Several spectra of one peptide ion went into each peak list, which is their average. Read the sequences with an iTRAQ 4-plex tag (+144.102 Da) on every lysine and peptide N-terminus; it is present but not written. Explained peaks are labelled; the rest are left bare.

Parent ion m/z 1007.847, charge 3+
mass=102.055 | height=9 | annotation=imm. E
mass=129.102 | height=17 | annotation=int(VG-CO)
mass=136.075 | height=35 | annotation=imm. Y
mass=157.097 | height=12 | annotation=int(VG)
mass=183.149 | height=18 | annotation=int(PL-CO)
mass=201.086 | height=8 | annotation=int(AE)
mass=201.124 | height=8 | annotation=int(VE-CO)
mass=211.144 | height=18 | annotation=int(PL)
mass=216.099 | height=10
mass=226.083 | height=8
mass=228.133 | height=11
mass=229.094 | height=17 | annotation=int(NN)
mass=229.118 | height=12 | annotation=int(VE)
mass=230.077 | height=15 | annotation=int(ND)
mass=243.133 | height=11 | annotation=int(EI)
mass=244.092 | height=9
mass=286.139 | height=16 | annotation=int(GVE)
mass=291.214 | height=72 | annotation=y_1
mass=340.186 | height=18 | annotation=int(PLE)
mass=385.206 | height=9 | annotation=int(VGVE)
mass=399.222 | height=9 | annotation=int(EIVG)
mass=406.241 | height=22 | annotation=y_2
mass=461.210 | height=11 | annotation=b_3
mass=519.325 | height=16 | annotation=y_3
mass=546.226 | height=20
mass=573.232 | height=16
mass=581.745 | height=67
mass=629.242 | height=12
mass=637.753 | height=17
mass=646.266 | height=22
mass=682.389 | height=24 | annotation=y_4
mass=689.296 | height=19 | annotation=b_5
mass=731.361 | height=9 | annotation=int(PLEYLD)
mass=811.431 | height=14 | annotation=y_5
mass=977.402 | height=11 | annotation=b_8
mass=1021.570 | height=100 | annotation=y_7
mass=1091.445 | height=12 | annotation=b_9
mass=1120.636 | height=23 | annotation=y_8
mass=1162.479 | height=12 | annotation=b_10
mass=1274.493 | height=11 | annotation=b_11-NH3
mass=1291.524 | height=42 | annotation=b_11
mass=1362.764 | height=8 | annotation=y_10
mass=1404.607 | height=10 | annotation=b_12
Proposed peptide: SNDNNSSNNAEIVGVEIVPLEYLDK, probability 99%
Modified residues: only the fixed ones; Calculated mass: 3020.5182 Da; Backbone bonds with an ion: 15 of 24

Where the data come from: Species sampled: Plasmodium falciparum. Fragmented by HCD.